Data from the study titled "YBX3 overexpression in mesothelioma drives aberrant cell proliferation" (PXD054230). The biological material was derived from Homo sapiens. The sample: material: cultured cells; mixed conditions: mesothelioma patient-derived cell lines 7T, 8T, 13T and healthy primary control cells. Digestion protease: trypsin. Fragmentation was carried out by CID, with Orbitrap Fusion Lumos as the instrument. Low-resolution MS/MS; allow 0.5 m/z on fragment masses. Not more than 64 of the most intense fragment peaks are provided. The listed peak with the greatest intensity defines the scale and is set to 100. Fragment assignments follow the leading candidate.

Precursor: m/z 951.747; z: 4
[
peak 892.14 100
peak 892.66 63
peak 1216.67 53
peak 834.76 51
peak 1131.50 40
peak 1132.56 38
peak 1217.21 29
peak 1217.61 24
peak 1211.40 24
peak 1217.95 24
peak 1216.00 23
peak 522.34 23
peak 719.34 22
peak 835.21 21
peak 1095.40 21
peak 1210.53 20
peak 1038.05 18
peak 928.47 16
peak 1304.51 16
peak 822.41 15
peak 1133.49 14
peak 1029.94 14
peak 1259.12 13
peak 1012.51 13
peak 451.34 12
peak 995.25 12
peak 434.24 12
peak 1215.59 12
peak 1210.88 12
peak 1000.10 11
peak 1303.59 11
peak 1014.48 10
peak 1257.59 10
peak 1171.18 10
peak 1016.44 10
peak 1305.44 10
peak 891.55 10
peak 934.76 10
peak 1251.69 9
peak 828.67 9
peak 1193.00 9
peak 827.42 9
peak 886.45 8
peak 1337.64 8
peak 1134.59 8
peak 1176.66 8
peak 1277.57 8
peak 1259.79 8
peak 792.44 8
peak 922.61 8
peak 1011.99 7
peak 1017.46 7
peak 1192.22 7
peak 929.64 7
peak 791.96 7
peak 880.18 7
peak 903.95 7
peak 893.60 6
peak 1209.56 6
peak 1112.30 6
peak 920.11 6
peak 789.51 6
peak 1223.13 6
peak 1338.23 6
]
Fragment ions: 451.34 is y1; 522.34 is y2; 822.41 is y6; 791.96 is y10++; 827.42 is y11++; 891.55 is y12++; 1216.00 is y15++; 1251.69 is y16++; 834.76 is y16+++; 1337.64 is y18++; 892.14 is y18+++; 434.24 is b1; 719.34 is b4; 1016.44 is b7; 1131.50 is b8; 1303.59 is b10; 903.95 is b12++; 1011.99 is b14++; 928.47 is b18+++; 1017.46 is b7 isotope
Best hit: (tmtpro)-EGNNPAEN(deam)GDAK(tmtpro)TDQAQK(tmtpro)AEGAGDAK(tmtpro) [95%]
PTMs: a TMTpro tag on the N-terminus, deamidation on N8, a TMTpro tag on K12, a TMTpro tag on K18 and a TMTpro tag on K26
Theoretical neutral mass: 3802.9716 Da
Matched intensity: 38%
Source protein: Non-histone chromosomal protein HMG-17 (HMGN2, P05204)
Residues: 65-90
Neutral mass: 3802.959 Da
Residues whose order the peaks leave open: G2-N4, P5-E7, G9-D10, T13-D14, Q17-K18, A19-E20, G21-D24